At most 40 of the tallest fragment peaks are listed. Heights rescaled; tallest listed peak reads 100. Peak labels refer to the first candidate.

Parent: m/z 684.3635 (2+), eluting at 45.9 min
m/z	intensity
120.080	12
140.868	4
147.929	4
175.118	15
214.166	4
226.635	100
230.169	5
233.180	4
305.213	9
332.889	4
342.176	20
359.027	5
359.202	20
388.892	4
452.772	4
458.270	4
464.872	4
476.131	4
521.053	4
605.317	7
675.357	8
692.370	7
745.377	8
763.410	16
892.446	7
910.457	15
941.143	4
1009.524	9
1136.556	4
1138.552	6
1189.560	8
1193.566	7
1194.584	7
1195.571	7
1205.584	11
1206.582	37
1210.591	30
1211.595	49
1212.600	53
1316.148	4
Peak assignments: imm F (120.080) | y1 (175.118) | intact tag (305.213) | y3-NH3 (342.176) | y3 (359.202) | y4 (458.270) | b3 (605.317) | p-H2O++ (675.357) | y6 (692.370) | b5-H2O (745.377) | y8 (892.446) | b6 (910.457) | b7 (1009.524)
Candidate peptides:
1. [TMTpro]-GNEASFVPSR - 99%
PTMs: a TMTpro tag on the N-terminus
Molecular formula: C53[13C]7H95N15[15N]2O19
Explained intensity: 27%
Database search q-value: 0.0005
Observed mass: 1366.712 Da
Stretches of unproven order: G1-N2, S5-F6, P8-S9

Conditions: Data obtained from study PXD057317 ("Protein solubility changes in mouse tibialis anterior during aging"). This sample is of Mus musculus origin. Sample conditions: material: tibialis anterior muscle; fraction: 54. The protease here was trypsin. Fragmentation was carried out by HCD, with Orbitrap Exploris 480 as the instrument.